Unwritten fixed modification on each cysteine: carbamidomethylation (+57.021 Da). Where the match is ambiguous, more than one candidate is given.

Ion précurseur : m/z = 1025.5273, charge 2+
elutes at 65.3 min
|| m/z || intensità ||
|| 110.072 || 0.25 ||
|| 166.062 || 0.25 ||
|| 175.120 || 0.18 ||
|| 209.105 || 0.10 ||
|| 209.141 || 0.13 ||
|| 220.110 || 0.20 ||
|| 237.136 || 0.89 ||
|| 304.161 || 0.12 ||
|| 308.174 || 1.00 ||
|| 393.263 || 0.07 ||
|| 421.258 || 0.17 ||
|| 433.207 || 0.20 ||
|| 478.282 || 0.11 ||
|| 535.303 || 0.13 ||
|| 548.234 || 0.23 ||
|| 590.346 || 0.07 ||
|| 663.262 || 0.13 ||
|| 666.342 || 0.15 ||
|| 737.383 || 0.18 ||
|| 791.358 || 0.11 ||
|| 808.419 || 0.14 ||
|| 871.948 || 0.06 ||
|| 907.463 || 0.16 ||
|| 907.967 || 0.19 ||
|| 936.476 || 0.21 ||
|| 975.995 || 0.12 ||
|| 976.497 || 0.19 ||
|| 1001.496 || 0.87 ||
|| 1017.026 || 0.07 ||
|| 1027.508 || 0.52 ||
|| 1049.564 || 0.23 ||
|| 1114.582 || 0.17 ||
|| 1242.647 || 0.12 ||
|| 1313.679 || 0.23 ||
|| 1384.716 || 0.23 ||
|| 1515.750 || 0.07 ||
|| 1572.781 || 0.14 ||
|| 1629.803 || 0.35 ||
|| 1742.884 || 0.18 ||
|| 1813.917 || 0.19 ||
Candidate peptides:
1. VHALGGMAAQIPIKDDEER [firm, 99%]
Modifications: none | Chemical formula: C87H144N26O29S | Calculated monoisotopic mass: 2049.0313 Da | Share of listed intensity explained: 88% | Bonds covered: 17 of 18 | Species: Candida albicans | Neutral mass: 2049.040 Da | Order not fixed by the main ion series: P12-I13
Fragment ions: H immonium = 110.072, y1+ = 175.120, HA internal = 209.105, a2+ = 209.141, b2+ = 237.136, y2+ = 304.161, b3+ = 308.174, a4+ = 393.263, b4+ = 421.258, y3+ = 433.207, b5+ = 478.282, b6+ = 535.303, y4+ = 548.234, y5+ = 663.262, b7+ = 666.342, b8+ = 737.383, y6+ = 791.358, b9+ = 808.419, y16++ = 871.948, y17++ = 907.463, y17++ M+1 = 907.967, b10+ = 936.476, y18++ = 975.995, y18++ M+1 = 976.497, y8+ = 1001.496, b11+ = 1049.564, y9+ = 1114.582, y10+ = 1242.647, y11+ = 1313.679, y12+ = 1384.716, y13+ = 1515.750, y14+ = 1572.781, y15+ = 1629.803, y16+ = 1742.884, y17+ = 1813.917

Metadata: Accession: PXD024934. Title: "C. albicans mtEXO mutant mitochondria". The sample under study is from Candida albicans. The sample: material: isolated mitochondria; extract: FASP trypsin digest. Digestion: trypsin. Measured on LTQ Orbitrap Elite (HCD).